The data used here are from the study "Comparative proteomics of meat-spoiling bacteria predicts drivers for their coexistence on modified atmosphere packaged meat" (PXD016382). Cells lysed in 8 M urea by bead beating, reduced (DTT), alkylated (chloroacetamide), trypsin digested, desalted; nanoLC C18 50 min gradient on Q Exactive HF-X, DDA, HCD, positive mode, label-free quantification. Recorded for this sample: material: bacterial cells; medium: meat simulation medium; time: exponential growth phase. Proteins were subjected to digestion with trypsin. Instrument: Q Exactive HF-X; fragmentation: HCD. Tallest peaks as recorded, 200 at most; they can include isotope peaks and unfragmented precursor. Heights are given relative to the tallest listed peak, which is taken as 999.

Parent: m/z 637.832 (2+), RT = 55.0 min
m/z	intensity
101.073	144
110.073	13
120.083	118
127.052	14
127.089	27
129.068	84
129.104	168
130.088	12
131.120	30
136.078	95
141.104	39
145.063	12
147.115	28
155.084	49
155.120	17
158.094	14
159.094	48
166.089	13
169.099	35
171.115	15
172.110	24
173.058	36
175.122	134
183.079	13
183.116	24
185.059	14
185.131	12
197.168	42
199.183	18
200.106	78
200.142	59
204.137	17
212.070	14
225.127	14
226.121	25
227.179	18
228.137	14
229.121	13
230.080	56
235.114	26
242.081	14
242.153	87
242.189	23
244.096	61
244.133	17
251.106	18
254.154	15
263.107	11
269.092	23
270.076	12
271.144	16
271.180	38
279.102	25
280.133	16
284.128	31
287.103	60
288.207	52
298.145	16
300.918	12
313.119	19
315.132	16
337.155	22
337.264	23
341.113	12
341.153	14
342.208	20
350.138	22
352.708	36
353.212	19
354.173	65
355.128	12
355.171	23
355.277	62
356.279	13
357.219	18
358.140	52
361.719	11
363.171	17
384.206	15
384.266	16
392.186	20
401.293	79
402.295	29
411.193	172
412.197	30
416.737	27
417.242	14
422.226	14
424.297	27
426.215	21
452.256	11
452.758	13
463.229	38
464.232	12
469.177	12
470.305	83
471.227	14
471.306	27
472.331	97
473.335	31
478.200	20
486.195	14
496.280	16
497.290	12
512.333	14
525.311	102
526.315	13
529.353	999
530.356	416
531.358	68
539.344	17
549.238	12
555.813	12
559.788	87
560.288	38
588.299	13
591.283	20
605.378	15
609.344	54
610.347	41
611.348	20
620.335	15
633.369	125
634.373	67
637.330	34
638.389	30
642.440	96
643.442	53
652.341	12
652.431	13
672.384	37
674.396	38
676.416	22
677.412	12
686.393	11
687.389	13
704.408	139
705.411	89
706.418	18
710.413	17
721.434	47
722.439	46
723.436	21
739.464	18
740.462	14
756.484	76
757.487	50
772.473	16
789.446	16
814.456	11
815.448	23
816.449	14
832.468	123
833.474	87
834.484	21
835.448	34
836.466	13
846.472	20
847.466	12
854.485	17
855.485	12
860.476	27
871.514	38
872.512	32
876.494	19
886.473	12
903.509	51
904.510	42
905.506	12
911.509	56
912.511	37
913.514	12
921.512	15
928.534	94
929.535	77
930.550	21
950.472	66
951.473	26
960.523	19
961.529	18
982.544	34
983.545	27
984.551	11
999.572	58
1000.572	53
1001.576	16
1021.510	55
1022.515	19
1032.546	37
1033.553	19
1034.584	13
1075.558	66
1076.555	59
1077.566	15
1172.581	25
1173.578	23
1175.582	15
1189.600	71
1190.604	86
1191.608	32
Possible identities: {"VGPADYFPALN(-nh3)K": "about even, 40%"}
Fragment ions: 120.083 -> immonium F | 129.104 -> a2 | 130.088 -> y1-NH3 | 136.078 -> immonium Y | 147.115 -> y1 | 226.121 -> y2-H2O | 244.133 -> y2 | 254.154 -> b3 | 357.219 -> y3 | 525.311 -> y5 | 526.315 -> y5 isotope | 559.788 -> y10++ | 560.288 -> y10++ isotope | 588.299 -> y11++ | 672.384 -> y6 | 835.448 -> y7 | 950.472 -> y8 | 951.473 -> y8 isotope | 1021.510 -> y9 | 1022.515 -> y9 isotope | 1175.582 -> y11